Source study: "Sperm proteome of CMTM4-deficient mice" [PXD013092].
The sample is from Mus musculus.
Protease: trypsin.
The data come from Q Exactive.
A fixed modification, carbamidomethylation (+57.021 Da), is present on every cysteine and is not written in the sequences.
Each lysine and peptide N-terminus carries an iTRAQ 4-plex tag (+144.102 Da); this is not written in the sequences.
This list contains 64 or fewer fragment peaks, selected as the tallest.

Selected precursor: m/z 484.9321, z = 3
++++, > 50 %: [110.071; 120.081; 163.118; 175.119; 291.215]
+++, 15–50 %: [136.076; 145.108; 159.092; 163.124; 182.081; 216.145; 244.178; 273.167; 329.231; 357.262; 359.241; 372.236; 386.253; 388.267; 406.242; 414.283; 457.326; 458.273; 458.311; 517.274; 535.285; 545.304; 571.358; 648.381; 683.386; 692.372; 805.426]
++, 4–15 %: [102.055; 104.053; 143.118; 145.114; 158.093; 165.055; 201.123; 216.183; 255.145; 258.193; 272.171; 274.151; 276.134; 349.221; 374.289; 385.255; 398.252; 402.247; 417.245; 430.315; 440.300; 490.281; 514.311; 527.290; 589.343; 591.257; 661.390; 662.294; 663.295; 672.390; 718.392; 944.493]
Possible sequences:
* LTVMTDLEDK | 99%
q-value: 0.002
Protein match: Vesicular integral-membrane protein VIP36 (Lman2, Q9DBH5)
Position in protein: 226-235
Protein's organism: Mus musculus
Order not fixed by the main ion series: M4-D6
Fragment annotation:
291.22 y1
458.31 b3
145.11 whole tag
406.24 y2
535.29 y3
805.43 b6
359.24 b2
517.27 y3-H2O
102.06 Imm-E
258.19 b1
104.05 Imm-M
440.30 b3-H2O
430.32 a3
672.39 b5-H2O